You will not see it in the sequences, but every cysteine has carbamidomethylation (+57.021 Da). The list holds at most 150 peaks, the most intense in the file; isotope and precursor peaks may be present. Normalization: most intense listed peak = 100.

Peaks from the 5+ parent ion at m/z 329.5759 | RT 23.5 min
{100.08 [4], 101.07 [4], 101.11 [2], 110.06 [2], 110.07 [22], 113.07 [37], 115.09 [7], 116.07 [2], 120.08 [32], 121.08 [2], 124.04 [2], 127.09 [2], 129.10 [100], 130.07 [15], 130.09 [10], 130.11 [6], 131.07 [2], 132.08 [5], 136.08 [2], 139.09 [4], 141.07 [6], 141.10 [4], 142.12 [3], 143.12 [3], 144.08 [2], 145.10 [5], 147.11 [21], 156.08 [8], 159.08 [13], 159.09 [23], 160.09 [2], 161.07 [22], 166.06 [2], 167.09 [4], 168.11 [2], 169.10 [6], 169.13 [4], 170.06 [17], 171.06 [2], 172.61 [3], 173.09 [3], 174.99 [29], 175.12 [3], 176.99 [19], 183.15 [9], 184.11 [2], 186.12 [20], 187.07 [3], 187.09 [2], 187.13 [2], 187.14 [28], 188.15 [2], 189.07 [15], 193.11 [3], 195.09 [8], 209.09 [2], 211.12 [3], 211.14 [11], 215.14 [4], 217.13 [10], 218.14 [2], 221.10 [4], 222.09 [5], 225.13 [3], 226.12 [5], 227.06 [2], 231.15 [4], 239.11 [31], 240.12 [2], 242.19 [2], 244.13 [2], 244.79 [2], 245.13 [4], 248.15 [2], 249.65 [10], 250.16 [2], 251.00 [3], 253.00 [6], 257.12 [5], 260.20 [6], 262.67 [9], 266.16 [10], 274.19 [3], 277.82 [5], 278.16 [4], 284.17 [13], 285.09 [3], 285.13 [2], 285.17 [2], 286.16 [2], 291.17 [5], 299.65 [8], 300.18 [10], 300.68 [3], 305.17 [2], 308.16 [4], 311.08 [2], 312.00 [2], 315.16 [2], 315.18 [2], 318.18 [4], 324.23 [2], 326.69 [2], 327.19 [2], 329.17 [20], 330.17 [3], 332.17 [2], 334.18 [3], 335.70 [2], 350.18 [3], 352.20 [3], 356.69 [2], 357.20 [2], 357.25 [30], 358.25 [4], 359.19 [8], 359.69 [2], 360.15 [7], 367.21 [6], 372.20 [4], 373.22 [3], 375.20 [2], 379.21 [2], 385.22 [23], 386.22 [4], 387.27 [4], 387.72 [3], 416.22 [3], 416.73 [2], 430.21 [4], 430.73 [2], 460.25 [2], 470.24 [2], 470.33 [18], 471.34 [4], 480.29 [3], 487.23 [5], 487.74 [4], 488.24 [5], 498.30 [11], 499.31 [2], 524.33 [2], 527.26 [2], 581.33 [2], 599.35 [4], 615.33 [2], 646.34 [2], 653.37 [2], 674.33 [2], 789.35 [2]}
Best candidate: GKWDKPFDATLTHK (0.99)
PTMs: none
Formula: C76H114N20O21
Theoretical neutral mass: 1642.8467 Da
Error: -2.2 ppm
Bond coverage: 11 of 13
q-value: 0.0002
Source protein: Alpha-1-antitrypsin homolog (LOC106608112, A0A1S3SAE4)
Residues: 224-237
Neutral mass: 1642.843 Da
Annotated peaks: 101.11 K immonium, 110.07 H immonium, 120.08 F immonium, 121.08 F immonium M+1, 129.10 y1-H2O, 130.09 y1-NH3, 130.11 y1-H2O M+1, 147.11 y1, 159.09 W immonium, 160.09 W immonium M+1, 168.11 b2-H2O, 169.10 b2-NH3, 184.11 y3-H2O++, 186.12 b2, 187.13 b2 M+1, 193.11 y3++, 249.65 y4++, 250.16 y4++ M+1, 266.16 y2-H2O, 284.17 y2, 285.17 y2 M+1, 291.17 y5-H2O++, 299.65 b5-NH3++, 300.18 y5++, 300.68 y5++ M+1, 308.16 b5++, 326.69 y6-H2O++, 327.19 y6-NH3++, 335.70 y6++, 352.20 internal LTH, 356.69 b6++, 360.15 internal PFD, 367.21 y3-H2O, 372.20 b3, 385.22 y3, 386.22 y3 M+1, 430.21 internal KWD, 480.29 y4-H2O, 487.23 b4, 487.74 b8++, 488.24 b8++ M+1, 498.30 y4, 499.31 y4 M+1, 527.26 internal WDKP, 581.33 y5-H2O, 599.35 y5, 615.33 b5, 653.37 y6-NH3

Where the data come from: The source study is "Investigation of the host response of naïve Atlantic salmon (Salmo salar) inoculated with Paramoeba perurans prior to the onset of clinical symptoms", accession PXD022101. Sample organism: Salmo salar. Sample conditions: material: blood serum. The proteins had been digested by trypsin. Fragmentation: HCD; instrument: Q Exactive.